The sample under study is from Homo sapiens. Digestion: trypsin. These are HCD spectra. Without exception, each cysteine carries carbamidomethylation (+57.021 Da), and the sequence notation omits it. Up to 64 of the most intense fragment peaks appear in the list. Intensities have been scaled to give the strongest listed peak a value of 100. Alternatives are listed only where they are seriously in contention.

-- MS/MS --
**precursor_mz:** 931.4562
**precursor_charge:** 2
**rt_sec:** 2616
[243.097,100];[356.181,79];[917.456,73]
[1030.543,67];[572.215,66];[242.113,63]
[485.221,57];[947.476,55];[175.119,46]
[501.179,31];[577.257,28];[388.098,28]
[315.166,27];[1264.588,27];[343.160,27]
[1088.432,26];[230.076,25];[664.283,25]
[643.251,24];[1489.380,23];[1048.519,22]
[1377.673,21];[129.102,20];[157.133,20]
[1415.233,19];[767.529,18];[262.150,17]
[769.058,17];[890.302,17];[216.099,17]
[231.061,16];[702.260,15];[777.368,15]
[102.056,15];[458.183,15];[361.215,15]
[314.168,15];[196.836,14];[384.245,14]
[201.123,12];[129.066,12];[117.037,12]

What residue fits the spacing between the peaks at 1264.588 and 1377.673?
The residue matching the gap of 113.085 is leucine or isoleucine (L/I), residue mass 113.084.

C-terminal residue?
Arginine (R)

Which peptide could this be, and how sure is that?
(ac)-EALELTDTGLLSGSEER
Certainty: firm

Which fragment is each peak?
175.119 y1 | 577.257 y5 | 664.283 y6 | 777.368 y7 | 947.476 y9 | 1048.519 y10 | 1264.588 y12 | 1377.673 y13 | 243.097 b2 | 356.181 b3 | 485.221 b4 | 314.168 internal ALE | 102.056 immonium E

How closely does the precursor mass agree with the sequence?
We calculate m/z 931.4549, so the error is +1.4 ppm.

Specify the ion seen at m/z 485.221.
The ion b4 accounts for m/z 485.221: the first 4 residues (EALE), charge 1+.